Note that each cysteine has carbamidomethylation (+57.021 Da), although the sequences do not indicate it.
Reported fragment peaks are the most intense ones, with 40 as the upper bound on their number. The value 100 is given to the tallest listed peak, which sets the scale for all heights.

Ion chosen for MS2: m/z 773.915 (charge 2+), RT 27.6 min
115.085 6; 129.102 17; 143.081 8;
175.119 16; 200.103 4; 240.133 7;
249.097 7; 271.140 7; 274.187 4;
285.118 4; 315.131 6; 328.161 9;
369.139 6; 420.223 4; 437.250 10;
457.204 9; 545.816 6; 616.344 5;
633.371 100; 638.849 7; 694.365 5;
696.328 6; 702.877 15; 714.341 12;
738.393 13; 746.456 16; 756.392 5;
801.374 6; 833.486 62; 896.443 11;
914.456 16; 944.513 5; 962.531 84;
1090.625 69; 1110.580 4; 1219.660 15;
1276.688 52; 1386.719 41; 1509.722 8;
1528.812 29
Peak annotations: 175.119 y1; 274.187 y2; 437.250 y3; 633.371 y5; 746.456 y6; 833.486 y7; 962.531 y8; 1090.625 y9; 545.816 y9^2+; 1219.660 y10; 1276.688 y11; 638.849 y11^2+; 702.877 y12^2+; 738.393 y13^2+; 143.081 b2; 271.140 b3; 328.161 b4; 457.204 b5; 714.341 b7; 801.374 b8; 914.456 b9; 1110.580 b11; 420.223 y3-17; 616.344 y5-17; 944.513 y8-18; 694.365 y12-17^2+; 696.328 b7-18; 896.443 b9-18; 115.085 a2; 200.103 int(AQ); 315.131 int(QGE)
Rank 1: AAQGEKESIPVYVR
Posterior probability: 99%
Modified residues: none | Theoretical neutral mass: 1545.8151 Da | Cleavages seen: 12 of 13 | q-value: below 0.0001 | From protein: Pigment biosynthesis protein Ayg1 (SMACR_06814, A0A8S8ZN73) | Taxon: Sordaria macrospora

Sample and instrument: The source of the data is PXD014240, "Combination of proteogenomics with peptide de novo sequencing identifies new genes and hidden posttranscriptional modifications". Species: Sordaria macrospora. The sample: strain: R19027 (wild type); genotype: wild type; genome: PRJNA391581; material: mycelium; time: 7 days; medium: BMM liquid medium; method: trypsin digestion, pH 8. Enzyme used for proteolysis: trypsin.